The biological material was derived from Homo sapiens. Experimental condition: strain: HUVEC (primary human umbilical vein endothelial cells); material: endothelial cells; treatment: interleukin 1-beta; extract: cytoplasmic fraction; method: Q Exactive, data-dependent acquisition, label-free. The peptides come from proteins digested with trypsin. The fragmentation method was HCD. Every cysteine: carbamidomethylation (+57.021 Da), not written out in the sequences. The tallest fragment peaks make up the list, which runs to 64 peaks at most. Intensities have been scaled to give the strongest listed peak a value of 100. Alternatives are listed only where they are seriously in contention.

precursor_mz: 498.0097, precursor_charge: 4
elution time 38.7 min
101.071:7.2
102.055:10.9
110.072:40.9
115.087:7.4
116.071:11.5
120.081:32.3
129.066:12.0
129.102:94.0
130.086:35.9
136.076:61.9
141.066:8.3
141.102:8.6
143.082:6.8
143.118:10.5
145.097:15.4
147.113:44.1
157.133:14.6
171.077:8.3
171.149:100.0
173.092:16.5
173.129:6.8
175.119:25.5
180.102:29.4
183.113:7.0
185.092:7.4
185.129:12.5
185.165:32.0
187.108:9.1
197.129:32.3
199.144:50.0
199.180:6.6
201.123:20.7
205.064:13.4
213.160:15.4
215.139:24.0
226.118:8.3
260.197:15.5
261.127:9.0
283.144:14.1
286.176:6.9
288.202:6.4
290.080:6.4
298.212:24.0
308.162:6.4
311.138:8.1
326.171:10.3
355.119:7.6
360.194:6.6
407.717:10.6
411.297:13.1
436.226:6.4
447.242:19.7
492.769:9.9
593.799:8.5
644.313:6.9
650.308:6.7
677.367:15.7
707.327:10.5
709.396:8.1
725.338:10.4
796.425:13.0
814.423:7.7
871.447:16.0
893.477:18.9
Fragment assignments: {"147.113": "y1", "260.197": "y2", "677.367": "y5", "814.423": "y6", "407.717": "y6^2+", "871.447": "y7", "436.226": "y7^2+", "492.769": "y8^2+", "593.799": "y10^2+", "199.144": "b2", "298.212": "b3", "411.297": "b4", "129.102": "y1-H2O", "130.086": "y1-NH3", "171.149": "a2", "355.119": "GHC internal", "360.194": "VLM[Oxidation] internal", "102.055": "Imm-E", "110.072": "Imm-H"}
Best match: VVVLM[Oxidation]GSTSDLGHCEKIK
Confidence: 0.99
PTMs: oxidation on M5
Formula: C84H145N23O28S2
Calculated mass: 1988.0071 Da
Matched intensity: 45%
Protein: Bifunctional phosphoribosylaminoimidazole carboxylase/phosphoribosylaminoimidazole succinocarboxamide synthetase (PAICS, P22234)
Protein's organism: Homo sapiens
Observed mass: 1988.010 Da